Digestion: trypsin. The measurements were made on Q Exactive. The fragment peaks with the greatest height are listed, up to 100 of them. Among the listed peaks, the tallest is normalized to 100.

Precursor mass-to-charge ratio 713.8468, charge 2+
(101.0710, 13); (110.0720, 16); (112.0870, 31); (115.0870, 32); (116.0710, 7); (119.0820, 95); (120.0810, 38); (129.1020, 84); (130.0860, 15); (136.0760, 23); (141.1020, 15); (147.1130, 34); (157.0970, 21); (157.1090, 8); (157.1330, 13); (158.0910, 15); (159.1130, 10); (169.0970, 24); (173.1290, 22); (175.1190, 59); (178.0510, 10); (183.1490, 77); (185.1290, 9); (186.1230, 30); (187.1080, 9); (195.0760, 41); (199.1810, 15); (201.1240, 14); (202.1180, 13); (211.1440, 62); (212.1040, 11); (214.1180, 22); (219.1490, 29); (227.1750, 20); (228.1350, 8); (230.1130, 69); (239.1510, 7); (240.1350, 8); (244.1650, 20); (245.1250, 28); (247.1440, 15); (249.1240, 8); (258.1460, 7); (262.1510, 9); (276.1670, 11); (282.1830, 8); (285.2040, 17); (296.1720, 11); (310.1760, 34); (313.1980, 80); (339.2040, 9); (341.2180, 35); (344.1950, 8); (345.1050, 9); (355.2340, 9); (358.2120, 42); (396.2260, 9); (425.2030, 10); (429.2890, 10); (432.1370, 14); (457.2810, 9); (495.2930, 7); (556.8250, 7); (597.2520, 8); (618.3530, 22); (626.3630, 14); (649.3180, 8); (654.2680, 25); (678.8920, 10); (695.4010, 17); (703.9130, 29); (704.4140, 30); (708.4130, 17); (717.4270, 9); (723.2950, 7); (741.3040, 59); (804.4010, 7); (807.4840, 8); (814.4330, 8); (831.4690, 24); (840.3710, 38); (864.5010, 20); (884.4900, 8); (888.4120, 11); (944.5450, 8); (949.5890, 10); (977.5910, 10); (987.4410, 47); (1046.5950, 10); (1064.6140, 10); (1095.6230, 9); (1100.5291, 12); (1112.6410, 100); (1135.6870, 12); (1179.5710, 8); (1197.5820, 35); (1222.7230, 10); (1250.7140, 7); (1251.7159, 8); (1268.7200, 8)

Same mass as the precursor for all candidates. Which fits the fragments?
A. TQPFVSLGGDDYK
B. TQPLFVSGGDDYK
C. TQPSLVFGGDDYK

It is B, TQPLFVSGGDDYK. Per candidate, the matched b and y ions number 8 for A, 11 for B and 9 for C.

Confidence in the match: almost certain, 99%
Peaks accounted for: Q immonium (101.0710) | F immonium (120.0810) | y1-H2O (129.1020) | y1-NH3 (130.0860) | Y immonium (136.0760) | y1 (147.1130) | a2 (202.1180) | b2-H2O (212.1040) | b2 (230.1130) | y2 (310.1760) | int QPL (339.2040) | int GGDD (345.1050) | int PLF (358.2120) | y3 (425.2030) | int PLFV (457.2810) | y5 (597.2520) | y6 (654.2680) | y7-H2O (723.2950) | y7 (741.3040) | y8 (840.3710) | y9 (987.4410) | y10 (1100.5291) | y11-H2O (1179.5710) | y11 (1197.5820)